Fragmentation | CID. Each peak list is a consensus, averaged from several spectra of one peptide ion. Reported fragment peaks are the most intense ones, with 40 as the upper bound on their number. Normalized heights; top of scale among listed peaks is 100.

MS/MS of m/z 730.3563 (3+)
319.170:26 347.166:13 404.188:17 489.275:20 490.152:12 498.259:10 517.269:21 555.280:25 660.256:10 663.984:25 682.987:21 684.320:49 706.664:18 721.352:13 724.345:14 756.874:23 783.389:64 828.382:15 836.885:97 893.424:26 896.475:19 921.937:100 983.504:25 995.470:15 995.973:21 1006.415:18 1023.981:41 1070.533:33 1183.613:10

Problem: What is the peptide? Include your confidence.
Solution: AAGFGIC[Carbamidomethyl]AEELSSIVEGHDVK (confidence 99%)

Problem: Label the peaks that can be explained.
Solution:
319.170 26 a4
347.166 13 b4
404.188 17 b5
489.275 20 a6
490.152 12 int C[Carbamidomethyl]AEE
498.259 10 y4
517.269 21 b6
555.280 25 y5
660.256 10 n/a
663.984 25 y18³⁺
682.987 21 y19³⁺
684.320 49 y6
706.664 18 y20³⁺
721.352 13 y13²⁺
724.345 14 precursor-H2O³⁺
756.874 23 y14²⁺
783.389 64 y7
828.382 15 n/a
836.885 97 y15²⁺
893.424 26 y16²⁺
896.475 19 y8
921.937 100 y17²⁺
983.504 25 y9
995.470 15 y18²⁺
995.973 21 y18²⁺ 13C
1006.415 18 b10
1023.981 41 y19²⁺
1070.533 33 y10
1183.613 10 y11